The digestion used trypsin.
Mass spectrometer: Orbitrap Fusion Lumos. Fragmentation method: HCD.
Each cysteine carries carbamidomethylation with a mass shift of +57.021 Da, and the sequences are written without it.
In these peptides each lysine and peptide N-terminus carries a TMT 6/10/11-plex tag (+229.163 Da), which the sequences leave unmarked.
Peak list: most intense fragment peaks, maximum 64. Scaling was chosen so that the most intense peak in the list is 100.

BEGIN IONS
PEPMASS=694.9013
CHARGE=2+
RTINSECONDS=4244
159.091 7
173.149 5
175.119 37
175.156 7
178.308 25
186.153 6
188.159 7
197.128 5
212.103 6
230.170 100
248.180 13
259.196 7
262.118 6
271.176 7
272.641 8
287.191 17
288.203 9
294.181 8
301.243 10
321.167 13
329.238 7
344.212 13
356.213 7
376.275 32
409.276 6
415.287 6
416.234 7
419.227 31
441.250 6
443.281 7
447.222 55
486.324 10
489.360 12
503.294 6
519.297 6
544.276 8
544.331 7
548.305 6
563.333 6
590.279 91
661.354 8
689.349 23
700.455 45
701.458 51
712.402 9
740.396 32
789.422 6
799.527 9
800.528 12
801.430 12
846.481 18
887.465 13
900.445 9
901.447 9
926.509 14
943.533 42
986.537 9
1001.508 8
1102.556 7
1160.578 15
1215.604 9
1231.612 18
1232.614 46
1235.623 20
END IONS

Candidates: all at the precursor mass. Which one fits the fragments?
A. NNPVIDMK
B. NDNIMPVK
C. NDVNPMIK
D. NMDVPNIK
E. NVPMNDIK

Option D. b and y ion matches: 2 for A, 2 for B, 4 for C, 8 for D and 5 for E.

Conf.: 95%
Annotation: 230.170 [tag ion]; 344.212 [b1]; 376.275 [y1]; 489.360 [y2]; 590.279 [b3]; 661.354 [a4]; 689.349 [b4]; 700.455 [y4]; 799.527 [y5]; 900.445 [b6]; 901.447 [b6 iso1]